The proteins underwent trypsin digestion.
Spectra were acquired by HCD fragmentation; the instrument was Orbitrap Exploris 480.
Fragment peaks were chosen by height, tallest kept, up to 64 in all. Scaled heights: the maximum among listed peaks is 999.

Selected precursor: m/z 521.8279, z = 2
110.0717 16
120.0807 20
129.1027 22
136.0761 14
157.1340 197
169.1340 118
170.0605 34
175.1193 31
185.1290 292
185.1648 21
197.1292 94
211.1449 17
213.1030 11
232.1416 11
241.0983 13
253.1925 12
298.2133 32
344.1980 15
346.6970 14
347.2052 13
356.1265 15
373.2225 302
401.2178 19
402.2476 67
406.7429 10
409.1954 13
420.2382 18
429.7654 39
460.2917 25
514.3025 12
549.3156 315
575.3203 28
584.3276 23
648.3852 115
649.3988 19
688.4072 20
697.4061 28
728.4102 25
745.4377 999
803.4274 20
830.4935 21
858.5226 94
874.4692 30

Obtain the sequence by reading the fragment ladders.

Charge 2+ and m/z 521.8279 put the neutral mass of the precursor at 1041.641 Da.

Reading from the C-terminal end, the y series starts at water plus a proton (19.018):
y1 175.1193: +156.1015 = R
y2 232.1416: +57.0223 = G
y4 402.2476: +170.1060 = a gap (could be A + V, or G + L/I, in either order)
y5 549.3156: +147.0680 = F
y6 648.3852: +99.0696 = V
y7 745.4377: +97.0525 = P
y8 858.5226: +113.0849 = L/I
From the last y ion to the intact peptide (MH+): 184.13 = a gap (could be A + L/I, in either order)

Start at 1.007 (a proton) and follow the b series from the N-terminus:
b2 185.1290: +184.1217 = a gap (could be A + L/I, in either order)
b3 298.2133: +113.0843 = L/I

Result: [184.1217 Da]LPVF[170.1060 Da]GR, incomplete where a mass is shown. L = Leu or Ile.

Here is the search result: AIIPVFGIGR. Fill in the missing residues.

- AI: calculated 184.121, observed 184.1217
- GI: calculated 170.106, observed 170.1060
Peptide mass: 1041.634 Da (calculated).

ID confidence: 99%
Peak assignments: immonium F 120.0807, a2 157.1340, int(PV-CO) 169.1340, y1 175.1193, b2 185.1290, int(PV) 197.1292, int(IP) 211.1449, y2 232.1416, b3 298.2133, int(PVF) 344.1980, y7++ 373.2225, int(PVFG) 401.2178, y4 402.2476, y8++ 429.7654, int(PVFGI) 514.3025, y5 549.3156, y6 648.3852, y7-NH3 728.4102, y7 745.4377, y8 858.5226